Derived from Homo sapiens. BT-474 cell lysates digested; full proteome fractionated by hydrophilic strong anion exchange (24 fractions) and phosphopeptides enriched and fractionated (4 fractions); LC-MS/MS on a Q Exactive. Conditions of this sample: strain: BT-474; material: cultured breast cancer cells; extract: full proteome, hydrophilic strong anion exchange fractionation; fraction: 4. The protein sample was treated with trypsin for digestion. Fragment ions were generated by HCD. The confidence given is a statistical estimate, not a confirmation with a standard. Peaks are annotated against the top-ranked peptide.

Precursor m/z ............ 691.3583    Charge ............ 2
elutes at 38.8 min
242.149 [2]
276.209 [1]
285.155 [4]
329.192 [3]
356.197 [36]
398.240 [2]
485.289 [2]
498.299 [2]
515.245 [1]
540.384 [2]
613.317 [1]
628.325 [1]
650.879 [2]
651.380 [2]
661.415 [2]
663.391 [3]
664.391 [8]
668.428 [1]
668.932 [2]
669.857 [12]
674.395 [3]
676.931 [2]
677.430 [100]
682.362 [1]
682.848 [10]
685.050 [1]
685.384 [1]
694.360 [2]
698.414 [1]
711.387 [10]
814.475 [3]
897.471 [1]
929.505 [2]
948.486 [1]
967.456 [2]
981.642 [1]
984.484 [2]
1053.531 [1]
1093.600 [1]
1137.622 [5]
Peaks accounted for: 329.192 [y3], 485.289 [y4], 711.387 [y6], 356.197 [y6^2], 984.484 [y9], 613.317 [y11^2], 285.155 [b2], 398.240 [b3], 1053.531 [b9], 694.360 [y6-17], 967.456 [y9-17], 682.362 [p-18^2], 682.848 [p-17^2]
Leading candidate: (carb)-LQLSADPERPGR (confident)
Mods: carbamylation on the N-terminus
Theoretical neutral mass: 1380.7110 Da
Precursor error: -6.5 ppm
Explained intensity: 32%
Protein match: Sharpin (SHARPIN, Q9H0F6)
Protein positions: 44-55
Species: Homo sapiens
Neutral mass: 1380.702 Da
Stretches of unproven order: S4-D6, P7-E8, P10-R12